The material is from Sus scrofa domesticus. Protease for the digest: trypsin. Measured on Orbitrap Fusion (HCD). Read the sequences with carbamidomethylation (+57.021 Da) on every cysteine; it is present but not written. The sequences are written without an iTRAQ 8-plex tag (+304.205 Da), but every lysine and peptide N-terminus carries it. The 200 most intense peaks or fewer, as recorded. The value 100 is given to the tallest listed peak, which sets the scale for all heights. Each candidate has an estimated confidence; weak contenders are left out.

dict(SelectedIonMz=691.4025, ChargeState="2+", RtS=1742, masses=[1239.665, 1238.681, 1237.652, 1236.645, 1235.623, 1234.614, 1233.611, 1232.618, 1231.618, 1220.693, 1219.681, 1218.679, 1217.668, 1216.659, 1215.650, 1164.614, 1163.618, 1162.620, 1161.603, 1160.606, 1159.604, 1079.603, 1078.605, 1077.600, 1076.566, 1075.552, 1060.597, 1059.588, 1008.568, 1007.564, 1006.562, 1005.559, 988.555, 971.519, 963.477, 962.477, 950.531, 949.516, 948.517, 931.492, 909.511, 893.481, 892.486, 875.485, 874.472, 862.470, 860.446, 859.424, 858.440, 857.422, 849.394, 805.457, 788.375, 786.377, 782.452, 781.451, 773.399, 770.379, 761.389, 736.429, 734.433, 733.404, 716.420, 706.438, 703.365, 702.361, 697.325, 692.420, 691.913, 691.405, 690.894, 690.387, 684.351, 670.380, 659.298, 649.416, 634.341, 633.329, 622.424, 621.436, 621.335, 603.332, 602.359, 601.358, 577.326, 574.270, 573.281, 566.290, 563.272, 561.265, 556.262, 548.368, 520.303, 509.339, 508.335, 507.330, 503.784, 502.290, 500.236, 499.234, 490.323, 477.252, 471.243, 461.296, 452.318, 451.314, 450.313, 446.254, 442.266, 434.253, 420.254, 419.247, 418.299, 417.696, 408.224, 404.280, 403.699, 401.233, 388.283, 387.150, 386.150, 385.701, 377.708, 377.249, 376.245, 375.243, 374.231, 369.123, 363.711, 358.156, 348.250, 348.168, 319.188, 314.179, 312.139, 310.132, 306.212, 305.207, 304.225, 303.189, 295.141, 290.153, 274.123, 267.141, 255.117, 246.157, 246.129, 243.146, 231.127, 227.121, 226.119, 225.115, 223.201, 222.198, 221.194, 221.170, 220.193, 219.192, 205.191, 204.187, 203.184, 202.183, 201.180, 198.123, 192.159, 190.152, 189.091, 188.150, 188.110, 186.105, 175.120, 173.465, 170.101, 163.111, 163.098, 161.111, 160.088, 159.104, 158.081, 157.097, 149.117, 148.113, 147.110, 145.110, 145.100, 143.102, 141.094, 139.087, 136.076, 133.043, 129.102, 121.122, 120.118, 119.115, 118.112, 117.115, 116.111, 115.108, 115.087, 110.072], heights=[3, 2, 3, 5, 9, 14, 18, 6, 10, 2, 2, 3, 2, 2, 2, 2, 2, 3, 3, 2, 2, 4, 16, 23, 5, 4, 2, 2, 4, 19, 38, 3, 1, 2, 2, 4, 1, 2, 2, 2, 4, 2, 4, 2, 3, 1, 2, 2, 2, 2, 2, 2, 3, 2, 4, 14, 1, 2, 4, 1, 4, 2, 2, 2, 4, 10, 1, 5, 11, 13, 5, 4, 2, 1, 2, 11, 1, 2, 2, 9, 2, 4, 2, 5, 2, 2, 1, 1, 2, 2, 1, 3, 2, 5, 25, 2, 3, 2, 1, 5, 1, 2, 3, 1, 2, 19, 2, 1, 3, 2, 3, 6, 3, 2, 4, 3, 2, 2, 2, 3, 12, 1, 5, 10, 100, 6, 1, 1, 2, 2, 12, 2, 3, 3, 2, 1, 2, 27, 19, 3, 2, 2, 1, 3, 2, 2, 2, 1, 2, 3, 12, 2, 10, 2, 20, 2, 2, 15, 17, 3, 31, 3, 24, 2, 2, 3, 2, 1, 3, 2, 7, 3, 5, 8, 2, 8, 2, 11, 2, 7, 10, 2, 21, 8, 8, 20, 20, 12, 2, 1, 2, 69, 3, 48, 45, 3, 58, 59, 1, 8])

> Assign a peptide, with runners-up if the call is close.
APQCLGK
Estimated confidence: 99%

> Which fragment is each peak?
115.108 reporter, 116.111 reporter, 117.115 reporter, 118.112 reporter, 119.115 reporter, 120.118 reporter, 121.122 reporter, 133.043 Imm-C(cam), 348.250 a1, 376.245 b1, 377.249 b1 iso1, 386.150 internal-PQC, 387.150 internal-PQC iso1, 451.314 y1, 452.318 y1 iso1, 499.234 internal-PQCL, 500.236 internal-PQCL iso1, 503.784 y6++, 508.335 y2, 509.339 y2 iso1, 601.358 b3, 602.359 b3 iso1, 691.405 p++, 691.913 p++ iso1, 692.420 p++ iso2, 761.389 b4, 781.451 y4, 782.452 y4 iso1, 874.472 b5, 892.486 y5-NH3, 909.511 y5, 931.492 b6, 1006.562 y6, 1007.564 y6 iso1, 1008.568 y6 iso2

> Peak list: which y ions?
y1, y2, y4, y5 and y6.

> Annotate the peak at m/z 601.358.
Ion b3 is the peak at m/z 601.358: the first 3 residues (APQ), charge 1+.

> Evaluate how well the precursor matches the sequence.
m/z calculated: 691.4077. Resulting error: -7.5 ppm.